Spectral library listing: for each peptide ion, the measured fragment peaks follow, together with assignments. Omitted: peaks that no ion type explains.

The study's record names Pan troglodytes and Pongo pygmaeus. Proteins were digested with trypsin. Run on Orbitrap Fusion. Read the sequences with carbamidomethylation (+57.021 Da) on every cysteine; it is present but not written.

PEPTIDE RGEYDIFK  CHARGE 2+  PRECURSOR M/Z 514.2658
120.082 33.7 immonium F
129.104 15.6 y1-H2O+
130.087 11.6 y1-NH3+
136.074 2.8 immonium Y
147.113 32.3 y1+
276.171 4.8 y2-H2O+
294.184 32.3 y2+
343.180 4.8 y5++
407.268 6.9 y3+
478.243 2.3 a4+
505.748 5.5 prec-NH3++
506.232 2.9 b4+
604.235 11.2 b5-NH3+
621.269 100.0 b5+
717.310 4.3 b6-NH3+
734.344 66.9 b6+
871.417 3.6 y7+
881.423 28.5 b7+
ID confidence: confident